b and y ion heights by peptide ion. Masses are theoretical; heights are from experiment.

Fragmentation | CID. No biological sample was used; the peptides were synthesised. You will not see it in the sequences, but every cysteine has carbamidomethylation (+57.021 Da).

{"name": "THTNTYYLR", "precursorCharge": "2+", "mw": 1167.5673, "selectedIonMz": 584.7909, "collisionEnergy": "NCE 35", "peaks": [[930.47, 100, "y(7)"], [239.11, 58, "b(2)"], [829.42, 36, "y(6)"], [534.27, 28, "y(8)(2+)"], [555.25, 15, "b(5)"], [614.33, 13, "y(4)"], [340.16, 10, "b(3)"], [175.12, 8, "y(1)"], [451.27, 8, "y(3)"], [715.38, 8, "y(5)"], [994.46, 8, "b(8)"], [278.13, 6, "b(5)(2+)"], [881.38, 6, "b(7)"], [288.20, 4, "y(2)"], [454.20, 4, "b(4)"], [718.32, 4, "b(6)"], [415.21, 2, "y(6)(2+)"], [497.74, 2, "b(8)(2+)"], [359.66, 1, "b(6)(2+)"], [441.19, 1, "b(7)(2+)"]]}

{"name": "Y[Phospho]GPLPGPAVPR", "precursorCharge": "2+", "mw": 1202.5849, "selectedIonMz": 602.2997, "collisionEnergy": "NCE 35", "peaks": [[693.40, 100, "y(7)"], [511.20, 26, "b(4)"], [932.43, 25, "b(9)"], [272.17, 16, "y(2)"], [398.11, 12, "b(3)"], [452.27, 4, "y(9)(2+)"], [596.35, 3, "y(6)"], [371.24, 2, "y(3)"], [539.33, 2, "y(5)"], [833.36, 2, "b(8)"], [665.27, 1, "b(6)"]]}

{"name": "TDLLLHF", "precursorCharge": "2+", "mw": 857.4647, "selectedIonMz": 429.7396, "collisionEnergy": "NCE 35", "peaks": [[642.40, 100, "y(5)"], [416.23, 77, "y(3)"], [217.08, 70, "b(2)"], [529.31, 57, "y(4)"], [166.09, 37, "y(1)"], [330.17, 37, "b(3)"], [347.20, 31, "b(6)(2+)"], [693.39, 24, "b(6)"], [303.15, 18, "y(2)"], [443.25, 17, "b(4)"], [556.33, 12, "b(5)"], [321.70, 10, "y(5)(2+)"], [379.22, 10, "y(6)(2+)"], [757.42, 7, "y(6)"], [265.16, 5, "y(4)(2+)"]]}

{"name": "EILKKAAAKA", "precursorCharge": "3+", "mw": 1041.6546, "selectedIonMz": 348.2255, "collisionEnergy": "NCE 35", "peaks": [[342.23, 100, "b(6)(2+)"], [477.31, 29, "b(9)(2+)"], [400.77, 12, "y(8)(2+)"], [216.13, 5, "y(5)(2+)"], [360.22, 5, "y(4)"], [289.19, 4, "y(3)"], [431.26, 4, "y(5)"], [280.18, 3, "y(6)(2+)"], [242.66, 2, "b(4)(2+)"], [344.23, 2, "y(7)(2+)"]]}

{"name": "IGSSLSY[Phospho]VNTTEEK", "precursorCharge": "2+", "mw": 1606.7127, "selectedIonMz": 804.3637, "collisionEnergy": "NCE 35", "peaks": [[1150.47, 100, "y(9)"], [1063.43, 35, "y(8)"], [820.40, 33, "y(7)"], [721.34, 31, "y(6)"], [1263.55, 17, "y(10)"], [506.25, 13, "y(4)"], [607.29, 12, "y(5)"], [632.28, 9, "y(10)(2+)"], [719.31, 9, "y(12)(2+)"], [458.26, 8, "b(5)"], [675.79, 8, "y(11)(2+)"], [887.39, 8, "b(8)"], [788.32, 7, "b(7)"], [1350.58, 7, "y(11)"], [747.82, 6, "y(13)(2+)"], [1001.43, 5, "b(9)"], [1332.57, 5, "b(12)"], [258.14, 4, "b(3)"], [276.16, 4, "y(2)"], [405.20, 4, "y(3)"], [575.74, 4, "y(9)(2+)"], [1102.48, 4, "b(10)"], [345.18, 3, "b(4)"], [1461.61, 3, "b(13)"], [545.29, 2, "b(6)"], [1494.64, 2, "y(13)"], [1203.53, 1, "b(11)"]]}

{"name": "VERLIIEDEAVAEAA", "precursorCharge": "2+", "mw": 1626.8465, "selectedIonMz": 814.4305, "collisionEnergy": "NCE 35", "peaks": [[769.91, 100, "b(14)(2+)"], [734.39, 99, "b(13)(2+)"], [1267.69, 87, "b(11)"], [669.87, 41, "b(12)(2+)"], [724.47, 38, "b(6)"], [1338.73, 29, "b(12)"], [611.39, 28, "b(5)"], [634.35, 25, "b(11)(2+)"], [1168.62, 25, "b(10)"], [584.81, 19, "b(10)(2+)"], [853.51, 19, "b(7)"], [361.17, 14, "y(4)"], [904.39, 12, "y(9)"], [1017.47, 10, "y(10)"], [498.30, 7, "b(4)"], [700.38, 7, "y(13)(2+)"], [775.35, 7, "y(8)"], [968.54, 7, "b(8)"], [1097.58, 7, "b(9)"], [385.22, 6, "b(3)"], [460.24, 6, "y(5)"], [764.90, 6, "y(14)(2+)"], [290.13, 4, "y(3)"], [531.28, 4, "y(6)"], [427.26, 3, "b(7)(2+)"], [549.30, 3, "b(9)(2+)"], [660.32, 3, "y(7)"], [1467.77, 3, "b(13)"], [484.77, 1, "b(8)(2+)"]]}